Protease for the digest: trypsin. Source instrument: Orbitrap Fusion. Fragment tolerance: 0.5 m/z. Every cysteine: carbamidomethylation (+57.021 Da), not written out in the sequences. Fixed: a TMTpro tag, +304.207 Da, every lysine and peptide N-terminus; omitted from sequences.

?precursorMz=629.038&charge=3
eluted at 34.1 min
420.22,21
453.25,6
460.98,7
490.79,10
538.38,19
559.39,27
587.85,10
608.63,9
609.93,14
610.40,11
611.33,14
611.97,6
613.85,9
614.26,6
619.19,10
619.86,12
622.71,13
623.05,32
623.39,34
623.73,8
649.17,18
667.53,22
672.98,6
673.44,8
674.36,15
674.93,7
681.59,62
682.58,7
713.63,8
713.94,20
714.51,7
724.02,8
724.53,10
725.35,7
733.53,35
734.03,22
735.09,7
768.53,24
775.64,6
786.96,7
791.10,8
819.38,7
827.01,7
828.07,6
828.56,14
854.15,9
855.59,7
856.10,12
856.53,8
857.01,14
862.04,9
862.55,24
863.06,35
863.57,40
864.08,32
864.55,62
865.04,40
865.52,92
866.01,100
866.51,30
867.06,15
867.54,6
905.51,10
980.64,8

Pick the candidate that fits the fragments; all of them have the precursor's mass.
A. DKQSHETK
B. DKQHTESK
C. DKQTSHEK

(B)
Matched b and y ions per candidate: 8 for A, 12 for B and 6 for C.

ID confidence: 0.98
Peak annotations: 538.38 [y2+]; 667.53 [y3+]; 768.53 [y4+]; 905.51 [y5+]; 453.25 [y5++]; 733.53 [y7++]; 420.22 [b1+]; 980.64 [b3+]; 559.39 [b4++]; 609.93 [b5++]; 674.36 [b6++]; 623.39 [precursor-H2O+++]